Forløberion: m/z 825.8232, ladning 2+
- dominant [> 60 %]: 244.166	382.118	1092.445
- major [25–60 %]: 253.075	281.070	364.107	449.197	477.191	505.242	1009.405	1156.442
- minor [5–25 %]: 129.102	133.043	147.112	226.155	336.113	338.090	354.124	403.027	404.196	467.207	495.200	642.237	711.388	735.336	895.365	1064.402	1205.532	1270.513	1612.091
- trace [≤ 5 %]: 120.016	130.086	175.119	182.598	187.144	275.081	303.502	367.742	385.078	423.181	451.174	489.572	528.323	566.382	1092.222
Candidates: {"C[+39.9949]HTIM[+15.9949]NC[+57.0215]TETC[+57.0215]PK": 0.75}
Peak assignments: 129.102 (y1-H2O); 130.086 (y1-NH3); 133.043 (imm. C(cam)); 147.112 (y1); 226.155 (y2-H2O); 244.166 (y2); 253.075 (a2); 275.081 (int NC[+57.0215]); 281.070 (b2); 354.124 (a3); 364.107 (b3-H2O); 382.118 (b3); 404.196 (y3); 467.207 (a4); 477.191 (b4-H2O); 495.200 (b4); 505.242 (y4); 642.237 (b5); 735.336 (y6); 895.365 (y7); 1009.405 (y8); 1092.445 (y9-CH4SO); 1156.442 (y9); 1205.532 (y10-CH4SO)

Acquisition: The material is from Schistosoma mansoni. Sample conditions: material: esophageal fragment; time: adult, 45 days after mouse infection. The protease used was trypsin.